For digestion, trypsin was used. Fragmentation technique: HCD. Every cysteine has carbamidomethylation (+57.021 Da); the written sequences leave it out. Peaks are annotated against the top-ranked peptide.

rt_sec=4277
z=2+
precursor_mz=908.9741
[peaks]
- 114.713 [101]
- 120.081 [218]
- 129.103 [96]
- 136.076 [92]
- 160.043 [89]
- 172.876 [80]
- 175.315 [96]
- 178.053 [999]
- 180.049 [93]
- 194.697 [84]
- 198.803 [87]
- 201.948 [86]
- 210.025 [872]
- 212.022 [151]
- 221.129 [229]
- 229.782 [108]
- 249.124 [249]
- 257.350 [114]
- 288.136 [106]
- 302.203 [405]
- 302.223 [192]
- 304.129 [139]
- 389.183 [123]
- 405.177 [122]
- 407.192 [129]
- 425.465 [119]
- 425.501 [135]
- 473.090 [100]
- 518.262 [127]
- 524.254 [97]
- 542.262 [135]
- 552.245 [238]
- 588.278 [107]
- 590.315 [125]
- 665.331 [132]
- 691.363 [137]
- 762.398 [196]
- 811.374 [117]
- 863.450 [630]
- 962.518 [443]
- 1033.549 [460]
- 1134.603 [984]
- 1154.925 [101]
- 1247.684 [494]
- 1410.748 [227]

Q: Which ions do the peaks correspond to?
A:
- 590.315: y5
- 691.363: y6
- 762.398: y7
- 863.450: y8
- 962.518: y9
- 1033.549: y10
- 1134.603: y11
- 1247.684: y12
- 1410.748: y13
- 249.124: b2
- 407.192: b4
- 129.103: y1-H2O
- 288.136: b3-H2O
- 389.183: b4-H2O
- 552.245: b5-H2O
- 665.331: b6-H2O
- 221.129: a2
- 120.081: immonium F
- 136.076: immonium Y

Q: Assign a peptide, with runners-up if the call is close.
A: FTGTYITAVTATSNEIK
Probability correct: 99%
Alternatives: nothing close

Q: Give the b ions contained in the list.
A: b2 and b4.